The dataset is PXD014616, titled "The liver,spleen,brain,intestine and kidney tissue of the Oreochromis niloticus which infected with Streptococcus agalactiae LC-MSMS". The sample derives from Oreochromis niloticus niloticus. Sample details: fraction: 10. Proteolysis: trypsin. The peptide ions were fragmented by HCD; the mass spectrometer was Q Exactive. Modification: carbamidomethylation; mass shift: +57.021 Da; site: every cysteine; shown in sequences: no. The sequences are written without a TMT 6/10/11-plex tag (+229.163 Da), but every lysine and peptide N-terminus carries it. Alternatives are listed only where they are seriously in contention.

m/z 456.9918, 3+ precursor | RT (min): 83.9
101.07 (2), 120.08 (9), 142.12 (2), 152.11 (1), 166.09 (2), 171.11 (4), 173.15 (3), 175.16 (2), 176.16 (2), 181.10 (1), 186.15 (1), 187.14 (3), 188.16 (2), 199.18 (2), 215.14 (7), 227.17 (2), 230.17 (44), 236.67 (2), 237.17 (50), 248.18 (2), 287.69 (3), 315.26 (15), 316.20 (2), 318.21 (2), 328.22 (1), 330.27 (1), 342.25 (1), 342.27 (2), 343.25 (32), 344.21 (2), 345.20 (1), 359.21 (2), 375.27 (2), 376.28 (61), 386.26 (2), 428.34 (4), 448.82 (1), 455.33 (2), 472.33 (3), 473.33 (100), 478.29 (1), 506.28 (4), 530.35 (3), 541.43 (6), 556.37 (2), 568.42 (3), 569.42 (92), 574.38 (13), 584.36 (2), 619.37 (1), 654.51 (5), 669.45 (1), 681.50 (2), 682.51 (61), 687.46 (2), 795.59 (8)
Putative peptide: ILLLITPK
Confidence in the match: almost certain, 99%
Mods: only the fixed ones | Molecular formula: C61[13C]8H123N11[15N]2O14 | Calculated mass: 1367.9522 Da | Intensity explained: 88% | From protein: Anion exchange protein (SLC4A1, I3IWJ6) | Protein positions: 818-825 | Species: Oreochromis niloticus | Order taken from the database: none
Annotated peaks:
376.28	y_1
473.33	y_2
237.17	y_2++
574.38	y_3
287.69	y_3++
687.46	y_4
343.25	b_1
569.42	b_3
682.51	b_4
795.59	b_5
556.37	y_3-H2O
669.45	y_4-H2O
315.26	a_1
428.34	a_2
541.43	a_3
654.51	a_4
187.14	int(IT-CO)
199.18	int(LL-CO)
215.14	int(IT)
227.17	int(LL)
328.22	int(LIT)
230.17	tag ion